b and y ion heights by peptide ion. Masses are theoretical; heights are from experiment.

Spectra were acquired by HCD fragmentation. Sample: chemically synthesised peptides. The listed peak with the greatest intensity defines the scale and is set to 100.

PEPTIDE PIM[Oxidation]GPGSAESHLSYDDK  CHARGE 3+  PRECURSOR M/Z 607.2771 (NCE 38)
147.11|39 = y1+
211.14|62 = b2+
262.14|100 = y2+
358.18|28 = b3+
377.17|29 = y3+
415.20|9 = b4+
439.21|7 = y7++
482.72|5 = y8++
540.23|21 = y4+
540.74|3 = b11++
626.28|7 = y11++
627.26|61 = y5+
654.79|6 = y12++
656.31|2 = b7+
703.32|23 = y13++
722.33|8 = b14++
731.83|11 = y14++
740.35|36 = y6+
856.39|3 = b9+
877.41|15 = y7+
943.42|2 = b10+
964.44|24 = y8+
1093.48|12 = y9+
1164.52|12 = y10+
1251.55|7 = y11+
1308.57|10 = y12+
1462.64|2 = y14+

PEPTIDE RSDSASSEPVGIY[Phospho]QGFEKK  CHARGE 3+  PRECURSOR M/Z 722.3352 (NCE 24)
147.11|5 = y1+
275.21|7 = y2+
359.17|2 = b3+
404.25|2 = y3+
410.68|8 = b8++
459.20|24 = b9++
490.22|5 = y7++
508.74|7 = b10++
517.24|5 = b5+
537.25|12 = b11++
546.76|3 = y8++
551.32|2 = y4+
575.27|62 = y9++
593.79|3 = b12++
604.27|6 = b6+
608.34|8 = y5+
673.33|100 = y11++
691.30|9 = b7+
736.40|10 = y6+
820.34|89 = b8+
903.92|5 = y16++
979.43|23 = y7+
1016.46|30 = b10+
1073.49|15 = b11+
1092.51|10 = y8+
1149.53|34 = y9+
1186.57|2 = b12+
1248.60|7 = y10+
1345.66|9 = y11+

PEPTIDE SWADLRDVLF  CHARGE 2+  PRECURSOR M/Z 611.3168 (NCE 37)
166.09|31 = y1+
274.12|47 = b2+
279.17|10 = y2+
345.16|3 = b3+
460.18|3 = b4+
649.37|8 = y5+
729.37|3 = b6+
762.45|100 = y6+
844.39|53 = b7+
877.48|34 = y7+
943.46|30 = b8+
948.51|91 = y8+
1056.55|10 = b9+

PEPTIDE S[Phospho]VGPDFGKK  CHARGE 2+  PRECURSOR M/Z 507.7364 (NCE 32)
147.11|14 = y1+
267.07|6 = b2+
275.21|3 = y2+
324.10|3 = b3+
332.23|8 = y3+
346.19|24 = y6++
374.70|41 = y7++
424.24|3 = y8++
479.30|23 = y4+
594.32|9 = y5+
691.38|65 = y6+
748.40|100 = y7+
847.47|7 = y8+

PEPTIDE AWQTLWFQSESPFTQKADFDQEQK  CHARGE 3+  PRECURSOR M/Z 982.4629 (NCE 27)
147.11|3 = y1+
258.12|43 = b2+
275.17|10 = y2+
386.18|20 = b3+
404.21|4 = y3+
487.23|25 = b4+
532.27|18 = y4+
554.77|2 = y9++
600.31|16 = b5+
647.30|7 = y5+
669.32|4 = y11++
742.85|2 = y12++
786.39|13 = b6+
791.38|20 = y13++
794.37|16 = y6+
834.90|17 = y14++
899.42|8 = y15++
909.39|10 = y7+
933.46|4 = b7+
942.93|31 = y16++
980.43|15 = y8+
1006.96|23 = y17++
1061.52|2 = b8+
1080.50|74 = y18++
1108.53|10 = y9+
1173.54|100 = y19++
1230.08|23 = y20++
1236.59|6 = y10+
1271.59|3 = b21++
1280.60|32 = y21++
1336.11|15 = b22++
1337.63|9 = y11+
1344.63|11 = y22++
1437.67|1 = y23++
1484.70|1 = y12+
1581.75|14 = y13+
1668.79|6 = y14+
1884.86|3 = y16+

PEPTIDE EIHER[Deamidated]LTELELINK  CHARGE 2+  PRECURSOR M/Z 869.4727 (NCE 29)
147.11|14 = y1+
261.16|100 = y2+
374.24|35 = y3+
380.19|52 = b3+
487.32|34 = y4+
505.25|4 = b8++
509.24|27 = b4+
561.79|4 = b9++
616.37|16 = y5+
626.31|17 = b10++
666.32|6 = b5+
682.86|4 = b11++
729.45|16 = y6+
748.41|68 = y12++
779.40|20 = b6+
804.95|12 = y13++
858.49|13 = y7+
880.45|10 = b7+
959.54|40 = y8+
1009.49|19 = b8+
1072.62|60 = y9+
1122.58|15 = b9+
1229.71|13 = y10+
1251.62|34 = b10+
1358.75|15 = y11+
1364.71|22 = b11+
1477.79|9 = b12+

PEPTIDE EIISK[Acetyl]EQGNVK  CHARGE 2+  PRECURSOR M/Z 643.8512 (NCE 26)
147.11|12 = y1+
243.13|42 = b2+
246.18|5 = y2+
356.22|7 = b3+
360.22|1 = y3+
417.25|13 = y4+
422.73|6 = y7++
466.25|29 = y8++
522.79|42 = y9++
545.30|14 = y5+
579.33|2 = y10++
674.35|42 = y6+
844.45|26 = y7+
931.48|100 = y8+
1044.57|46 = y9+
1140.59|2 = b10+